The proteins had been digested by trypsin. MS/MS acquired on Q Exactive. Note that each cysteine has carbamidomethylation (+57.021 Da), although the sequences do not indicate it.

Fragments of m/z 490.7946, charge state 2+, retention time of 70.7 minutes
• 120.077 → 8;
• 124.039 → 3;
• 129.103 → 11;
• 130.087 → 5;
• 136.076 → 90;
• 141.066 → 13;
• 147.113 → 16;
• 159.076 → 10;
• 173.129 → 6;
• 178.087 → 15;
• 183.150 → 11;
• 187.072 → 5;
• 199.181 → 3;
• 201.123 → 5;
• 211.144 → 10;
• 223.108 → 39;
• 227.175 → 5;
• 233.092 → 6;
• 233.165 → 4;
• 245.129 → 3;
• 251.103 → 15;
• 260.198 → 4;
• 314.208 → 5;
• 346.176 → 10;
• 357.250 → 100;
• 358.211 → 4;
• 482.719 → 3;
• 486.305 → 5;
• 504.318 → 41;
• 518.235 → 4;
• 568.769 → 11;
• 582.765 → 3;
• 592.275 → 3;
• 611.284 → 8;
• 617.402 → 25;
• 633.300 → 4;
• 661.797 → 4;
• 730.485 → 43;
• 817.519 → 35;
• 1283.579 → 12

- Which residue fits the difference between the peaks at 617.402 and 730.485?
  Delta = 113.083; match: leucine or isoleucine (L/I) (residue mass 113.084).

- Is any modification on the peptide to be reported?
  Nope.

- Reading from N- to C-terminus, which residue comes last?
  The residue is lysine (K).

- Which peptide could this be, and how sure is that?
  YSLLFPLK
Assignment confidence: very strong, 99%
Not ruled out: none found

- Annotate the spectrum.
  y3 357.250
imm Y 136.076
y6 730.485
y4 504.318
a2 223.108
y7 817.519
y5 617.402
y1 147.113
b2 251.103
y1-H2O 129.103
PL-CO internal 183.150
b3-H2O 346.176
PL internal 211.144
SL-CO internal 173.129
b2-H2O 233.092
y4-H2O 486.305
y1-NH3 130.087
SL internal 201.123
LL internal 227.175
SLL internal 314.208
y2 260.198
LFP internal 358.211
FP internal 245.129
LL-CO internal 199.181

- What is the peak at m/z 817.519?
  Ion y7 is the peak at m/z 817.519: the last 7 residues (SLLFPLK), charge 1+.

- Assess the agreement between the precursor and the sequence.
  Theory gives m/z 490.7944; the error is then +0.4 ppm.

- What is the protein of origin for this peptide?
  Nucleoside transporter 4 (PF3D7_0103200, Q8I2A8), residues 122 to 129.